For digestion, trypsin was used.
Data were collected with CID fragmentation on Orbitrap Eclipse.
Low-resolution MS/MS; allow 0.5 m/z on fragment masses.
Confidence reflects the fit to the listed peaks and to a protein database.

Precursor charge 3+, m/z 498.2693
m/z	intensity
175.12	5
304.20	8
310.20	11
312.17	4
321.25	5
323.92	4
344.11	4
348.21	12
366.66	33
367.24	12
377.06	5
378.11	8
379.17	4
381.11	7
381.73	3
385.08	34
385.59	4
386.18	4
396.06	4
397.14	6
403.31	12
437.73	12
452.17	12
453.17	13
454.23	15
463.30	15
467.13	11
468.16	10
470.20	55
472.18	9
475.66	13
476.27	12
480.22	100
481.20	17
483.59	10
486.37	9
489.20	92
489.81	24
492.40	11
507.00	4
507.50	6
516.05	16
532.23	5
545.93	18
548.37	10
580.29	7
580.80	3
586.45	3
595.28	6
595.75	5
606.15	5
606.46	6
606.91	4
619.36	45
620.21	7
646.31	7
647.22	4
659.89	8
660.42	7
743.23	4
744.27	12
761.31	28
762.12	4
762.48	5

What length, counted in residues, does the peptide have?
Length: 11 residues.

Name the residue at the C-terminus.
Residue: arginine (R).

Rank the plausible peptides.
[TMTpro]-TAAAIDNEVER
Chance of being right: 99%

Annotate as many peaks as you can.
619.36	b4+
366.66	b5++
761.31	y6+
545.93	b8++
437.73	y7++
403.31	y3+
492.40	p-H2O+++
548.37	b3+
304.20	y2+
646.31	y5+
620.21	b4+ isotope
532.23	y4+
175.12	y1+
762.12	y6+ isotope
647.22	y5+ isotope

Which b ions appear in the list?
b3, b4, b5 and b8.

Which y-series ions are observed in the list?
y1, y2, y3, y4, y5, y6 and y7.